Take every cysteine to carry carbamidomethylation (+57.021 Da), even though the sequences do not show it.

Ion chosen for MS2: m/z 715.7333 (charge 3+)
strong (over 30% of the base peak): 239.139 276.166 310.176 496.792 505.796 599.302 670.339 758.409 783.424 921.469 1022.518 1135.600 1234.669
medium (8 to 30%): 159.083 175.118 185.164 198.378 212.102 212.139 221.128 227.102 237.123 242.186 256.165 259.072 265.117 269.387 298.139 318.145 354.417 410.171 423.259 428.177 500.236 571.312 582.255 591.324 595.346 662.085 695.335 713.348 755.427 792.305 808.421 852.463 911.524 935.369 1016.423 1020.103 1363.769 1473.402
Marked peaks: 237.123 -> internal TY-CO, 239.139 -> b2-NH3, 242.186 -> internal LK, 256.165 -> b2, 265.117 -> internal TY, 310.176 -> y2, 423.259 -> y3, 496.792 -> b9-H2O++, 500.236 -> b4, 505.796 -> b9++, 571.312 -> a5, 595.346 -> y5, 599.302 -> b5, 670.339 -> b6, 755.427 -> a7, 758.409 -> y6, 783.424 -> b7, 911.524 -> b8, 921.469 -> y7, 1022.518 -> y8, 1135.600 -> y9, 1234.669 -> y10
Call: [Delta:H(2)C(2)]-TKEDVALKVITYYTALYK
Confidence in the match: 85%
Monoisotopic mass: 2144.1769 Da
Intensity explained: 64%
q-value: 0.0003
Source protein: Outer membrane efflux protein (Fjoh_4902, A5FA64)
Residues: 137-154
Organism: Flavobacterium johnsoniae
Precursor neutral mass: 2144.178 Da

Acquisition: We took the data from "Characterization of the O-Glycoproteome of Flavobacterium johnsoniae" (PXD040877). Species sampled: Flavobacterium johnsoniae UW101. Conditions of this sample: strain: UW101; extract: SDS-PAGE gel bands, trypsin digest. Proteolysis was carried out with trypsin. Spectra from Orbitrap Fusion Lumos.